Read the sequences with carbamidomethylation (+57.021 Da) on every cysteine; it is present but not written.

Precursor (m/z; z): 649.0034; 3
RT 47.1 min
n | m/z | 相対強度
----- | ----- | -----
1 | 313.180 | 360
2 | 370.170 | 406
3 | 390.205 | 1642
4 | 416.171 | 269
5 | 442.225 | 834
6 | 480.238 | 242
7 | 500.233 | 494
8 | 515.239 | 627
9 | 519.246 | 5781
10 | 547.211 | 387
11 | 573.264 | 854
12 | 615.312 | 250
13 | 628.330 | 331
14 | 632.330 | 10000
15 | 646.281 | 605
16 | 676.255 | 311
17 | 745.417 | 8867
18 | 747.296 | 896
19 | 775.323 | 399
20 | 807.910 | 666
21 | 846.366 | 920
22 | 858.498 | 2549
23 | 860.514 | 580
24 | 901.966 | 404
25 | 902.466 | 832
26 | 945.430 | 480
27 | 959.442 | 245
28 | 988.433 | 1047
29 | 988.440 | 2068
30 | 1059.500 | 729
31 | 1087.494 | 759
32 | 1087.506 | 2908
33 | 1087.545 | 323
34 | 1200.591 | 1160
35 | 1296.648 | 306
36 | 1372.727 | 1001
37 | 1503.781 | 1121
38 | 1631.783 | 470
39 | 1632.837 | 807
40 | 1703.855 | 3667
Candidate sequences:
* AAVAEMKDGDVILLENTR: 0.99
Molecular formula: C82H141N23O29S
Calculated monoisotopic mass: 1943.9986 Da
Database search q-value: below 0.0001
Observed mass: 1943.988 Da
Residues the ladder does not order: K7-D10, N16-R18
Ion assignments: 390.205 [y3+], 442.225 [b5+], 519.246 [y4+], 573.264 [b6+], 615.312 [y5-NH3+], 632.330 [y5+], 745.417 [y6+], 807.910 [y14-H2O++], 858.498 [y7+], 901.966 [y16++], 902.466 [y16++ 13C], 988.440 [b10+], 1087.506 [b11+], 1200.591 [b12+], 1296.648 [b13-NH3+], 1372.727 [y12+], 1503.781 [y13+], 1632.837 [y14+], 1703.855 [y15+]

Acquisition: Enzyme: trypsin.